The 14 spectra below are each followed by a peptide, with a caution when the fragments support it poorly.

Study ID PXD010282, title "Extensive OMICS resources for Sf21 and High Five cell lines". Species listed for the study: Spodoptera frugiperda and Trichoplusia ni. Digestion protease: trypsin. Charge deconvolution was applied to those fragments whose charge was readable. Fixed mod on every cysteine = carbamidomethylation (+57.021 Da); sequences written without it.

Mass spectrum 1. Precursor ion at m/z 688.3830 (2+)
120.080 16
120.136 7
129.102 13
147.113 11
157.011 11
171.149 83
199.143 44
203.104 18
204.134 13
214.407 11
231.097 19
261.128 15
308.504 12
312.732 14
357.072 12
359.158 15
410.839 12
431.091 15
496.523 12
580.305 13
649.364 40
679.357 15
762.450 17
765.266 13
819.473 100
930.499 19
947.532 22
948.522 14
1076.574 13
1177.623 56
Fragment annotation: y1 (147.113), y2 (204.134), y6 (649.364), y7 (762.450), y8 (819.473), y9 (947.532), y10 (1076.574), y11 (1177.623), b2 (199.143), y1-18 (129.102), y9-17 (930.499), y11-18^2 (580.305), a2 (171.149), internal TE-28 (203.104), internal TE (231.097), internal TEQ (359.158), F immonium (120.080)
Proposed sequence: VVTEQGIANLFGK [high, 99%]
Mods: none
Monoisotopic mass: 1374.7507 Da
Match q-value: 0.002
Measured neutral mass: 1374.751 Da
Specificity: one end was not made by the enzyme
Residues whose order the peaks leave open: A8-F11

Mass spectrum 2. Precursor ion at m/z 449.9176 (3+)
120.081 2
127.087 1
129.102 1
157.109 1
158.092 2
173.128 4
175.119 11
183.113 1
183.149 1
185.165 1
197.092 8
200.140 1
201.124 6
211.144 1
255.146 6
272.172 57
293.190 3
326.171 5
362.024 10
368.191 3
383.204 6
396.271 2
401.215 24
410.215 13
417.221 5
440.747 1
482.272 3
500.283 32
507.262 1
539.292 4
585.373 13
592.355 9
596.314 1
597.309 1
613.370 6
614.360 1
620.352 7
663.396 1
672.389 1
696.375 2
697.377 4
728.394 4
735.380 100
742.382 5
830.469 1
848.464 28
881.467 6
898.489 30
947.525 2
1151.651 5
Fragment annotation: y1 (175.119), y2 (272.172), y3 (401.215), y4 (500.283), y5 (613.370), y6 (728.394), y10 (1151.651), b2 (197.092), b4 (410.215), b6 (620.352), b7 (735.380), b7^2 (368.191), b8 (848.464), b9 (947.525), y1-18 (157.109), y1-17 (158.092), y2-17 (255.146), y3-18 (383.204), y4-18 (482.272), a6 (592.355), internal PL-28 (183.149), internal PL (211.144), internal PLD (326.171)
Proposed sequence: VN(-17.03)GRPLDLVEPR [medium, 75%]; else other [very low, 25%]
Measured neutral mass: 1346.731 Da

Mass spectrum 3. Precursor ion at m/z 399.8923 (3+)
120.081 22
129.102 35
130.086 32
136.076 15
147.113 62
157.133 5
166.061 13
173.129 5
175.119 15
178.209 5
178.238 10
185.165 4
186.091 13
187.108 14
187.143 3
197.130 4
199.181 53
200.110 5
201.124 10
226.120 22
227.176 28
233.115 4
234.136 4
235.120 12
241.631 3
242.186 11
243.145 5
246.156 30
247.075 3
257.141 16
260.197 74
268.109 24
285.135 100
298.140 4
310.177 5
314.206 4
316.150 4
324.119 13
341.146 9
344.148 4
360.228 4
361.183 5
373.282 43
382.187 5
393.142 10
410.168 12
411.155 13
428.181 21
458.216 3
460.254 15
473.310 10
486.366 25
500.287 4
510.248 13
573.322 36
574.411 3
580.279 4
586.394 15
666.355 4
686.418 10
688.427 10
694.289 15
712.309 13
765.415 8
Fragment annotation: y1 (147.113), y2 (260.197), y3 (373.282), y3^2 (187.143), y4 (486.366), y6 (688.427), b2 (285.135), b3 (382.187), b4 (510.248), b6 (712.309), y1-18 (129.102), y1-17 (130.086), y2-18 (242.186), b6-18 (694.289), a2 (257.141), internal SL-28 (173.129), internal LI-28 (199.181), internal SL (201.124), internal PQ (226.120), internal LI (227.176), internal HP (235.120), internal N(+0.98)SL-18 (298.140), internal SLI (314.206), internal N(+0.98)SL (316.150), internal PQN(+0.98) (341.146), internal PQN(+0.98)S (428.181), F immonium (120.081)
Proposed sequence: FHPQN(+0.98)SLILK [fairly high, 95%]
Mods: deamidation on N5
Monoisotopic mass: 1196.6554 Da
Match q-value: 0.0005
Measured neutral mass: 1196.655 Da
Residues whose order the peaks leave open: F1-H2, N5-S6

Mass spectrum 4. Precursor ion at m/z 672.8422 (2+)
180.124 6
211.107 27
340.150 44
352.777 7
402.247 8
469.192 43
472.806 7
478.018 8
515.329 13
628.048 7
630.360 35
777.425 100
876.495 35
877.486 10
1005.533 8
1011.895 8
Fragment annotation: y3 (402.247), y4 (515.329), y5 (630.360), y6 (777.425), y7 (876.495), y8 (1005.533), b2 (211.107), b3 (340.150), b4 (469.192)
Proposed sequence: LN(-17.03)EEVFDIINR [medium, 75%]; else other [very low, 25%]
Measured neutral mass: 1343.670 Da

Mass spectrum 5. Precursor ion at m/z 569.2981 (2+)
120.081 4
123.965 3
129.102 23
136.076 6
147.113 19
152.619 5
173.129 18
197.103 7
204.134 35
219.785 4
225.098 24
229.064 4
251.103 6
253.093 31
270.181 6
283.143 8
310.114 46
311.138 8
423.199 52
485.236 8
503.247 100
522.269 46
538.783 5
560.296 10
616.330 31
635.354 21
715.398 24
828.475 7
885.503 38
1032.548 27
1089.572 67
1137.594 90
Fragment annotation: y1 (147.113), y2 (204.134), y5 (503.247), y6 (616.330), y7 (715.398), y8 (828.475), y9 (885.503), b2 (253.093), b3 (310.114), b4 (423.199), b5 (522.269), b6 (635.354), y1-18 (129.102), y5-18 (485.236), a2 (225.098), precursor-18^2 (560.296), precursor (1137.594), internal GLV (270.181)
Proposed sequence: (+27.99)-SHGLVLPSDGK [fairly high, 90%]
Mods: formylation on the N-terminus
Monoisotopic mass: 1136.5826 Da
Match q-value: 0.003
Measured neutral mass: 1136.582 Da
Residues whose order the peaks leave open: S1-H2, P7-D9

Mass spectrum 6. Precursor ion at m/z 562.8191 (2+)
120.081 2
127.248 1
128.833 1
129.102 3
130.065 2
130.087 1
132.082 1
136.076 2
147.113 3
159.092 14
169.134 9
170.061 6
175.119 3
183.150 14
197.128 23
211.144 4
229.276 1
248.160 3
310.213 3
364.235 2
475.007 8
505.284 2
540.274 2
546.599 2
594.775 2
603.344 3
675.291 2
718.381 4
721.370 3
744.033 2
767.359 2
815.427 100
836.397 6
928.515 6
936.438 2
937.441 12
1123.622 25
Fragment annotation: y1 (147.113), y2 (248.160), y5 (603.344), y6 (718.381), y7 (815.427), y8 (928.515), b2 (197.128), b3 (310.213), y1-18 (129.102), y1-17 (130.087), a2 (169.134), internal PI-28 (183.150), internal PI (211.144)
Proposed sequence: VPIPN(+0.98)QNITK [fairly high, 90%]; else VPIPNQN(+0.98)ITK [very low, 5%]
Mods: deamidation on N5
Monoisotopic mass: 1123.6237 Da
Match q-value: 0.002
Measured neutral mass: 1123.624 Da
Residues whose order the peaks leave open: V1-P2, Q6-I8

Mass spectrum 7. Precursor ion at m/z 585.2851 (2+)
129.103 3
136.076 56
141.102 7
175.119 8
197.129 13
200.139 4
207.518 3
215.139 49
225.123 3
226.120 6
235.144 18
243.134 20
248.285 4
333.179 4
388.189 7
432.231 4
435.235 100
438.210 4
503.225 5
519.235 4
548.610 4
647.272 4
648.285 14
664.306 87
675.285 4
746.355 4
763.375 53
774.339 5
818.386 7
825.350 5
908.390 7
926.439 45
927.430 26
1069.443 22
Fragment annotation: y1 (175.119), y3 (435.235), y5 (664.306), y6 (763.375), y7 (926.439), b2 (243.134), y6-17 (746.355), b2-18 (225.123), b3-18 (388.189), a2 (215.139), Y immonium (136.076)
Proposed sequence: ELYVNDPYR selected as M+1 [high, 99%]
Mods: none
Monoisotopic mass: 1167.5560 Da
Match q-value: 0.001
Measured neutral mass: 1168.556 Da (M+1 peak)
Residues whose order the peaks leave open: E1-L2, N5-D6, P7-Y8

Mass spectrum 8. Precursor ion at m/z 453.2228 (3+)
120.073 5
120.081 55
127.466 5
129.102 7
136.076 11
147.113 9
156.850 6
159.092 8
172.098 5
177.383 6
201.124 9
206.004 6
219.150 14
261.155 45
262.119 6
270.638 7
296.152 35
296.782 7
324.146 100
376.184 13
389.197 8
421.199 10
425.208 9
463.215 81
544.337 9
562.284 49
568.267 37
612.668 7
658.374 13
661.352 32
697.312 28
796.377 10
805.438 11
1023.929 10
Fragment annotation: y1 (147.113), y3 (261.155), y4 (376.184), y5 (463.215), y6 (562.284), y7 (661.352), b2 (324.146), b3 (421.199), b4 (568.267), b5 (697.312), b6 (796.377), y1-18 (129.102), a2 (296.152), F immonium (120.081), W immonium (159.092)
Proposed sequence: HWPFEVVSDGGK [high, 99%]
Mods: none
Monoisotopic mass: 1356.6463 Da
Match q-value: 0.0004
Measured neutral mass: 1356.647 Da
Residues whose order the peaks leave open: H1-W2

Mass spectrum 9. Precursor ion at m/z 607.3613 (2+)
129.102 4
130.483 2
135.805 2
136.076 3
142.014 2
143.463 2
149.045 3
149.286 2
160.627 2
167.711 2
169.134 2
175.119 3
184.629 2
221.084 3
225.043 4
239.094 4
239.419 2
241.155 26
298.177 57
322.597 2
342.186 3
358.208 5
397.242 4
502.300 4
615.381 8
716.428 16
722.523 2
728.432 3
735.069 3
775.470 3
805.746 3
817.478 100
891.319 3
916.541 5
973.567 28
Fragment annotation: y1 (175.119), y4 (502.300), y5 (615.381), y6 (716.428), y7 (817.478), y8 (916.541), y9 (973.567), b2 (241.155), b3 (298.177), b4 (397.242)
Proposed sequence: (+27.99)-VLGVTTLDIVR [fairly high, 85%]; else other [very low, 15%]
Mods: formylation on the N-terminus
Monoisotopic mass: 1212.7078 Da
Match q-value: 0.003
Measured neutral mass: 1212.708 Da
Residues whose order the peaks leave open: V1-L2, D8-V10

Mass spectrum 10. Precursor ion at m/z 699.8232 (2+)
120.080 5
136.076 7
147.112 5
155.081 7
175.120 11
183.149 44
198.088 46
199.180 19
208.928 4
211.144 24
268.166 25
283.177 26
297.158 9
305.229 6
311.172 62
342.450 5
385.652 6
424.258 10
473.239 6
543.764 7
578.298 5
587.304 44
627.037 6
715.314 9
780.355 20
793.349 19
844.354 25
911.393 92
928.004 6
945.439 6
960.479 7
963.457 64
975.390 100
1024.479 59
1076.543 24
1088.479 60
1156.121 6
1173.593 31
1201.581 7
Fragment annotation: y1 (175.120), y5 (715.314), y6 (844.354), y7 (975.390), y8 (1088.479), y9 (1201.581), b2 (198.088), b3 (311.172), b4 (424.258), y6-64 (780.355), y7-64 (911.393), y8-64 (1024.479), a3 (283.177), Y immonium (136.076)
Proposed sequence: (+43.01)-GPLLMEM(+15.99)ETYR [medium, 80%]; else other [very low, 20%]
Measured neutral mass: 1397.632 Da

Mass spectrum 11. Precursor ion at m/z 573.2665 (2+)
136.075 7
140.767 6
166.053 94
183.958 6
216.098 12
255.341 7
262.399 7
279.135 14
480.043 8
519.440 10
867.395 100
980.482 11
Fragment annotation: y1 (166.053), y2 (279.135), b2 (216.098), b8 (867.395), b9 (980.482)
Proposed sequence: SQLHQSADLM(+15.99) [medium, 80%]; else other [very low, 20%]
Measured neutral mass: 1144.518 Da

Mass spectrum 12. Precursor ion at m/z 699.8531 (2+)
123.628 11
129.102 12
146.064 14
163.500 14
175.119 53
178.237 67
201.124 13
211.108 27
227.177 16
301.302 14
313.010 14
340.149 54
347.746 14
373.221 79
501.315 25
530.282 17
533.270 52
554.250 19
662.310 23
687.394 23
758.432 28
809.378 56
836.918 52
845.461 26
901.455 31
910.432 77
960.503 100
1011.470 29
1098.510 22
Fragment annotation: y1 (175.119), y3 (373.221), y4 (501.315), y5 (687.394), y6 (758.432), y7 (845.461), y8 (960.503), y9^2 (530.282), b2 (211.108), b3 (340.149), b5 (554.250)
Proposed sequence: LN(-17.03)EVDSAWKPTR [medium, 75%]; else other [very low, 25%]
Measured neutral mass: 1397.692 Da

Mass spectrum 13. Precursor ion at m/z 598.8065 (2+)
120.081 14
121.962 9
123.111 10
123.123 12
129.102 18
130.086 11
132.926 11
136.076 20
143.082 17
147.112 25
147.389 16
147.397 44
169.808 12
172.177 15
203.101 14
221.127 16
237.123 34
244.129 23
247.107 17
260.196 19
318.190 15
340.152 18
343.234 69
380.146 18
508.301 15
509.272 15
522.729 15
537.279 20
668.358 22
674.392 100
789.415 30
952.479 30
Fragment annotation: y1 (147.112), y6 (674.392), y7 (789.415), y8 (952.479), b2 (143.082), b3 (244.129), y1-18 (129.102), y1-17 (130.086), internal TYD (380.146), Y immonium (136.076)
Proposed sequence: AATYDPM(+15.99)ALVK selected as M+1 [fairly high, 90%]; else AATYDP(+15.99)MALVK selected as M+1 [very low, 5%]
Mods: oxidation on M7
Monoisotopic mass: 1194.5955 Da
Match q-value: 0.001
Measured neutral mass: 1195.598 Da (M+1 peak)
Residues whose order the peaks leave open: P6-V10

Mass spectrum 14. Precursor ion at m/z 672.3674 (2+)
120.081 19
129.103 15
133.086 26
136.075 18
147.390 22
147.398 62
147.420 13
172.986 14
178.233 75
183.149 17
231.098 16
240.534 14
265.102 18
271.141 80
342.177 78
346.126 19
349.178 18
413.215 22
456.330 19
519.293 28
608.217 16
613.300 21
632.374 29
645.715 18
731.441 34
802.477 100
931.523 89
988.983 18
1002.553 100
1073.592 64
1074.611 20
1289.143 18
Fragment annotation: y3 (349.178), y5 (519.293), y6 (632.374), y7 (731.441), y8 (802.477), y9 (931.523), y10 (1002.553), y11 (1073.592), b2 (271.141), b3 (342.177), b4 (413.215), b6 (613.300)
Proposed sequence: (+43.01)-VQAAEAVLAVSSR [fairly high, 90%]
Mods: carbamylation on the N-terminus
Monoisotopic mass: 1342.7205 Da
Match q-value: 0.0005
Measured neutral mass: 1342.720 Da
Residues whose order the peaks leave open: V1-Q2, A9-V10, S11-R13